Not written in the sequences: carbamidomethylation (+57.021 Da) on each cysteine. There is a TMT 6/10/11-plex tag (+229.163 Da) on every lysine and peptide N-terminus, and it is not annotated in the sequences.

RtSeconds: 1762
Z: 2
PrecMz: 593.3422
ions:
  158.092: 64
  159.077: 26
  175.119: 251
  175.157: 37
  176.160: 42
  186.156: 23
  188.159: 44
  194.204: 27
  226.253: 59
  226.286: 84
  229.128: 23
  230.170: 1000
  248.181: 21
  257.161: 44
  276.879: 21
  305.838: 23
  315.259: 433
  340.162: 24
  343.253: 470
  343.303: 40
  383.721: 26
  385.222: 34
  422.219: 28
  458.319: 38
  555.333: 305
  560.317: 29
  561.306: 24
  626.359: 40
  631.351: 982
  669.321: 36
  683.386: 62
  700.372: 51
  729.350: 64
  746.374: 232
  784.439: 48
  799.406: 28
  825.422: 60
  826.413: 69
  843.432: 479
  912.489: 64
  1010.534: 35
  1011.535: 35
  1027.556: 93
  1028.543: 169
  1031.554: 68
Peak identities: {"230.170": "tag ion", "631.351": "y6", "843.432": "y8", "343.253": "b1", "315.259": "a1", "555.333": "b3", "175.119": "y1", "746.374": "y7", "158.092": "y1-17", "912.489": "b7", "729.350": "y7-17", "683.386": "b5", "825.422": "y8-18", "784.439": "b6", "257.161": "y2-17", "385.222": "y3-17", "560.317": "y5", "422.219": "y8^2+", "159.077": "internal GT"}
Peptide call: LPN(deam)AGTQVR 0.99
Modifications: deamidation on N3
Molecular formula: C48[13C]4H89N14[15N]O16
Monoisotopic mass: 1184.6716 Da
Precursor error: -1.5 ppm
Matched intensity: 80%
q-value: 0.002
Order not shown by the fragments: none

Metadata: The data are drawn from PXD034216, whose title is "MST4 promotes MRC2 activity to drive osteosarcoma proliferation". Sample origin: Homo sapiens. Enzyme used for proteolysis: trypsin. MS2 spectra: HCD, acquired on Orbitrap Fusion.